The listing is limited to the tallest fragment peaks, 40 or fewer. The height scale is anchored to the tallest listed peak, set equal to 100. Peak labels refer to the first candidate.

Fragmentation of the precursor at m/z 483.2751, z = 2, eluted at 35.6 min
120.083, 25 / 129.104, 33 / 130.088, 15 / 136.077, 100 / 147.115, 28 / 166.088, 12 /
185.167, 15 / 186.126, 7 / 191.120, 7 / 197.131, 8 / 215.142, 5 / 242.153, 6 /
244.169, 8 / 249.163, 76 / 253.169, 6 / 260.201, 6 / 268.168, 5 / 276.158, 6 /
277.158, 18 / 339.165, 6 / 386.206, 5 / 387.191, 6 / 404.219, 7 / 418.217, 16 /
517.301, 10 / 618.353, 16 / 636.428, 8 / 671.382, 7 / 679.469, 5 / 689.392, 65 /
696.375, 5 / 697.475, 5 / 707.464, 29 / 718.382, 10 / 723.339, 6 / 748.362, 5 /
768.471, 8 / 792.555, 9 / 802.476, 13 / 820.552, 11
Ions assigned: y1 at 147.115, y2 at 276.158, y3 at 404.219, y4 at 517.301, y5 at 618.353, y6 at 689.392, y7 at 802.476, b2 at 277.158, y1-18 at 129.104, y1-17 at 130.088, y3-18 at 386.206, y3-17 at 387.191, y6-18 at 671.382, a2 at 249.163, int TL-18 at 197.131, int TL at 215.142, int LQ at 242.153, Imm-Y at 136.077
Call: YLATLQEK
Confidence: 99%
Modified residues: none
Calculated monoisotopic mass: 964.5229 Da
Share of listed intensity explained: 67%
Bonds covered: 7 of 7
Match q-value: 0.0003
Protein: Acetolactate synthase AlsS (CKN69_12080, A0A5F0MCT4)
Order taken from the database: none

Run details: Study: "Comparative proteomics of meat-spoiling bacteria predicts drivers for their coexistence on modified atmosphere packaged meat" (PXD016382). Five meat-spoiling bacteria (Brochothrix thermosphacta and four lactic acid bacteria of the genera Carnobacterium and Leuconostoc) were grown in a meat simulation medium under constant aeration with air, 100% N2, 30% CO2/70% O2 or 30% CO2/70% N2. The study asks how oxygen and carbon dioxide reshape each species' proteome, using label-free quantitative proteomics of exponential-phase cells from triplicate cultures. Recorded for this sample: material: bacterial cells; medium: meat simulation medium; time: exponential growth phase. Proteins were proteolysed with trypsin. MS instrument: Q Exactive HF-X | fragmentation: HCD.